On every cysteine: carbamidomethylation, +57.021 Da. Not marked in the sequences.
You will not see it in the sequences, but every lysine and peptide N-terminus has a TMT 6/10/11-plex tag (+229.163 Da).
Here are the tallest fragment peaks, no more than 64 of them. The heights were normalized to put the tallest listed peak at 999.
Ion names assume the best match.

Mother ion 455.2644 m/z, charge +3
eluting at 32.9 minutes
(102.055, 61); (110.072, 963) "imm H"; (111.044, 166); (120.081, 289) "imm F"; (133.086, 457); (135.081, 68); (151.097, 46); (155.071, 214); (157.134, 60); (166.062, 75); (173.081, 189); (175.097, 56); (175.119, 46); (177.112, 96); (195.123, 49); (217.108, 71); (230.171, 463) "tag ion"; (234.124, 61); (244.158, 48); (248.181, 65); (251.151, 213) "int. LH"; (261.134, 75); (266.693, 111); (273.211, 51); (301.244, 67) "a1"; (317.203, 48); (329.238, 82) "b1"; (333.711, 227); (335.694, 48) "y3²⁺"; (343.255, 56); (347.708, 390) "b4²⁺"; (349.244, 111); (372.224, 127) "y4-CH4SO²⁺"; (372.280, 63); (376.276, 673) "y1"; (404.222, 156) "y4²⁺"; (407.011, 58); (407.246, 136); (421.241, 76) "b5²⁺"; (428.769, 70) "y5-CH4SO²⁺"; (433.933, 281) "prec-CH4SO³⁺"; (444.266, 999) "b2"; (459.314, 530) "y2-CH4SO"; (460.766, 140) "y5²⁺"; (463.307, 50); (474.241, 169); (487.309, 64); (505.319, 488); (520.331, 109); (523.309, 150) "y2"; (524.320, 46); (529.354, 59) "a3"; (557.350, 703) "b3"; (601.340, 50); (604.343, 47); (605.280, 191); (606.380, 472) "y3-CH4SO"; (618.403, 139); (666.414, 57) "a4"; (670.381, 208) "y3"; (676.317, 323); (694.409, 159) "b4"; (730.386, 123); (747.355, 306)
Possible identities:
- VDLHFM[+15.9949]K (99%)
PTMs: oxidation on M6; Theoretical neutral mass: 1362.7735 Da; Precursor mass error: -1.6 ppm; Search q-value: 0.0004; Neutral mass: 1362.771 Da; Order not fixed by the main ion series: none

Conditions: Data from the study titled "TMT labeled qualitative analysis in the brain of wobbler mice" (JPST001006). The sample analysed here came from Mus musculus. The study compares brain proteomes of wobbler mice, a model of amyotrophic lateral sclerosis (ALS), with wild-type littermates. Samples were TMT-labelled, pooled and fractionated at high pH; each run is one fraction of the pooled mixture. Conditions of this sample: material: brain; tmt mix: wobbler and wild type; fraction: 5. Proteolytic enzyme: trypsin. Spectrometer: Q Exactive.